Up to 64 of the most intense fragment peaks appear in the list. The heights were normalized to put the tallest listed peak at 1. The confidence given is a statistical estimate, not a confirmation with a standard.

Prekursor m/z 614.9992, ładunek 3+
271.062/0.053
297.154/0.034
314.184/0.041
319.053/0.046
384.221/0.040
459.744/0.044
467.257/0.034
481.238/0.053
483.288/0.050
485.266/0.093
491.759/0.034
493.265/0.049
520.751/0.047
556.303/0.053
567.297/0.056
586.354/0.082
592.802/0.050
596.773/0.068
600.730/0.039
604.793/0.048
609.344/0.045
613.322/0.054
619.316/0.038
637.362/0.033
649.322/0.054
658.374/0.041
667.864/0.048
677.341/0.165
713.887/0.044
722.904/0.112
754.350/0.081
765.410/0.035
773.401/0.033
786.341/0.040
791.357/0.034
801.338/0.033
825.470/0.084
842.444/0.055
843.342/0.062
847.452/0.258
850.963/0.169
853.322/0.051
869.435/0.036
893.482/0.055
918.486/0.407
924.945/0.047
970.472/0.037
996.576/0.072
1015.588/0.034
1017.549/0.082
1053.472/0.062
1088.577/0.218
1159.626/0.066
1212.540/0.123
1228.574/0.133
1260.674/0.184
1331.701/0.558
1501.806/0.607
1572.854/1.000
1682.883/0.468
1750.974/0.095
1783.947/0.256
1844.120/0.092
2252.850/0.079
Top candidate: AAQAGLATAAVAGIVEHHR
P(correct): 99%
Mods: none
Chemical formula: C79H131N27O24
Theoretical neutral mass: 1841.9860 Da
Precursor error: -5.6 ppm
Cleavages seen: 12 of 18
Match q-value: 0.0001
From protein: DUF3824 domain-containing protein (PDIGIT_LOCUS8536, A0A9W4UGU3)
Organism: Periconia digitata
Precursor neutral mass: 1841.976 Da
Order not shown by the fragments: G13-I14, V15-R19
Fragment annotation: y16 1572.854; y15 1501.806; y13 1331.701; y17-H2O 1682.883; y8 918.486; y7 847.452; y10 1088.577; y12 1260.674; y17++ 850.963; y5 677.341; y14++ 722.904; y9 1017.549; y11 1159.626; y17-NH3++ 842.444; y14-H2O++ 713.887; y8++ 459.744; y6-NH3 773.401

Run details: The specimen is from Periconia digitata. Recorded for this sample: strain: Y3 (CNCM I-4278); material: mycelium. Enzymatic digestion was performed using trypsin. Which instrument? timsTOF Pro.